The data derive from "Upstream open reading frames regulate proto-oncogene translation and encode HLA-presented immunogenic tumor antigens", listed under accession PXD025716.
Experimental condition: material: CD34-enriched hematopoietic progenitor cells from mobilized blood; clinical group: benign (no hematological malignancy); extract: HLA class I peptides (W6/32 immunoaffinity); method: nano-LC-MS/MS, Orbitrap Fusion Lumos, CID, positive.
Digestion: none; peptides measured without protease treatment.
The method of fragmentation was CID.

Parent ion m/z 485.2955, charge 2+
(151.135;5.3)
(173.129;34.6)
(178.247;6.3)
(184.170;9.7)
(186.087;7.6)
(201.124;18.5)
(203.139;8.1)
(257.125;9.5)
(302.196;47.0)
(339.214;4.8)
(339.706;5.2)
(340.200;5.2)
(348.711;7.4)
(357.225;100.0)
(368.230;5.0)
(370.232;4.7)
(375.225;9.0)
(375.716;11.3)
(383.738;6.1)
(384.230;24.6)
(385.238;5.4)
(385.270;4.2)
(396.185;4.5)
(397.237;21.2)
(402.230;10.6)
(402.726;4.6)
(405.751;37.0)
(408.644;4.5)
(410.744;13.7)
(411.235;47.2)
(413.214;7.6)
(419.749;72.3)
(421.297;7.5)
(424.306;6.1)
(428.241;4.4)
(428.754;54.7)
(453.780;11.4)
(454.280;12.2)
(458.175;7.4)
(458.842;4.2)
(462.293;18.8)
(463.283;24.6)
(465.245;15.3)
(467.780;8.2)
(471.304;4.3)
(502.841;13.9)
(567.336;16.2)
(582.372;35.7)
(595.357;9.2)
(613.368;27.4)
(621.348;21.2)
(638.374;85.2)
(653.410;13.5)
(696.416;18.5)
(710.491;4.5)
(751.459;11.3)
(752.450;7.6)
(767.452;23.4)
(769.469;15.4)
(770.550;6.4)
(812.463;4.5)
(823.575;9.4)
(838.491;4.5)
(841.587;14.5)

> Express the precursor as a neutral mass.
968.576 Da; that is (m/z − 1.00728) times 2.

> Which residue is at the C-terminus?
Leucine or isoleucine, written L/I.

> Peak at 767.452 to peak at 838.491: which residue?
With a residue mass of 71.037, alanine (A) matches the gap of 71.039.

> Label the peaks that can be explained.
a2 = 173.13; int NA = 186.09; b2 = 201.12; y2 = 203.14; int NAA = 257.13; b3-18 = 339.21; b6-18(2+) = 339.71; b3-17 = 340.20; b6(2+) = 348.71; b3 = 357.23; b7-18(2+) = 375.23; b7-17(2+) = 375.72; b7(2+) = 384.23; y7(2+) = 385.24; b8-18(2+) = 410.74; b8-17(2+) = 411.24; b8(2+) = 419.75; b4 = 454.28; b5 = 582.37; y6 = 613.37; b6 = 696.42; y7-17 = 752.45; b7 = 767.45; y7 = 769.47; b8 = 838.49

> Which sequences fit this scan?
TVRPKNAAL - firm, 99%

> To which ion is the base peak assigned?
The peak at m/z 357.225 is b3: the first 3 residues (TVR), charge 1+.

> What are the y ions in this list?
y2, y6 and y7.

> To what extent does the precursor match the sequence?
Error -0.3 ppm vs. calculated m/z 485.2956.

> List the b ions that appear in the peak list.
b2, b3, b4, b5, b6, b7 and b8.